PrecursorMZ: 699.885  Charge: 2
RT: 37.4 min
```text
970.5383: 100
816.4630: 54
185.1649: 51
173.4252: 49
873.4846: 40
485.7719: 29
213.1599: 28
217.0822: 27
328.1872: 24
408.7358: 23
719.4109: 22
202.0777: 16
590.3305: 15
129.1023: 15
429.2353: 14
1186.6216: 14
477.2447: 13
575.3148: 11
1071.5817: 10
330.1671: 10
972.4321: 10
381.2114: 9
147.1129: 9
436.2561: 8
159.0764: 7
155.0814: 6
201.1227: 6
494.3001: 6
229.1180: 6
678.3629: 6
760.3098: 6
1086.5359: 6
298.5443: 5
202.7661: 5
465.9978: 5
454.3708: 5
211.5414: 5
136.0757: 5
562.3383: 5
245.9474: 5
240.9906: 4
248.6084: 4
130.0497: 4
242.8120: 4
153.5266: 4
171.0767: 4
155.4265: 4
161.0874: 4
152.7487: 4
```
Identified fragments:
  147.1129 y1
  381.2114 y3
  494.3001 y4
  719.4109 y7
  816.4630 y8
  408.7358 y8++
  873.4846 y9
  970.5383 y10
  485.7719 y10++
  1071.5817 y11
  1186.6216 y12
  213.1599 b2
  328.1872 b3
  429.2353 b4
  129.1023 y1-H2O
  185.1649 a2
  155.0814 internal-PG
  201.1227 internal-IS
  217.0822 internal-DT
  229.1180 internal-LD
  330.1671 internal-LDT
  436.2561 internal-PPGAI
  477.2447 internal-PGPPGA
Proposed peptides:
- VLDTPGPPGAISFK [confident, 99%]
Modified residues: none | Monoisotopic mass: 1397.7555 Da | Matched intensity: 72% | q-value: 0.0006 | Measured neutral mass: 1397.755 Da | Order taken from the database: V1-L2, P8-A10, S12-F13

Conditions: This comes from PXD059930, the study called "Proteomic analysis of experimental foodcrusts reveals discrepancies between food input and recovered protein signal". Digestion was done with trypsin. Instrument used: Orbitrap Fusion. Fragmentation used: HCD.